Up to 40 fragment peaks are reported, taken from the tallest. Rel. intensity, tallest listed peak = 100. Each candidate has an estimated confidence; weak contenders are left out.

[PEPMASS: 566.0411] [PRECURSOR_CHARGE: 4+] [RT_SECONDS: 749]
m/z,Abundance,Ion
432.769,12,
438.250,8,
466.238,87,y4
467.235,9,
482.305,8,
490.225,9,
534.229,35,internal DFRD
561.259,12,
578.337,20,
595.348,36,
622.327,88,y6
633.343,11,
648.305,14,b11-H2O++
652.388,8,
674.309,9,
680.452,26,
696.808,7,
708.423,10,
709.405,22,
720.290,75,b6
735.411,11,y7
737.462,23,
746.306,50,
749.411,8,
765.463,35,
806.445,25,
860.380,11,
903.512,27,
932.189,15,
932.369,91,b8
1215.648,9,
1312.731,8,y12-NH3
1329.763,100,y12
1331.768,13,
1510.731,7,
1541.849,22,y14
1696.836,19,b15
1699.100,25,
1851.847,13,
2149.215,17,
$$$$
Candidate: ADFRDDPDPRKVNLGVGAYR
Conf.: 0.90
Monoisotopic mass: 2260.1349 Da
Intensity explained: 53%
Bonds covered: 6 of 19
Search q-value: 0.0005
Protein match: Aspartate aminotransferase, cytoplasmic (Got1, P05201)
Position in protein: 23-42
Taxon: Mus musculus
Observed mass: 2260.135 Da
Order not fixed by the main ion series: A1-D6, P7-D8, P9-N13, G17-R20

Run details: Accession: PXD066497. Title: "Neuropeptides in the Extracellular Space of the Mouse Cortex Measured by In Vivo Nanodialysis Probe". The sample was sourced from Mus musculus. Neuropeptides in the extracellular space of mouse primary somatosensory cortex were sampled in vivo with a membrane-free silicon nanodialysis probe and analysed by LC-MS (DDA-PASEF discovery, PRM-PASEF targeted). Somatosensory cortex tissue extracts were analysed by DDA to build a spectral library and to compare peptides with local mRNA expression. Enzyme field: none; sample not digested. Spectra were acquired on timsTOF Pro.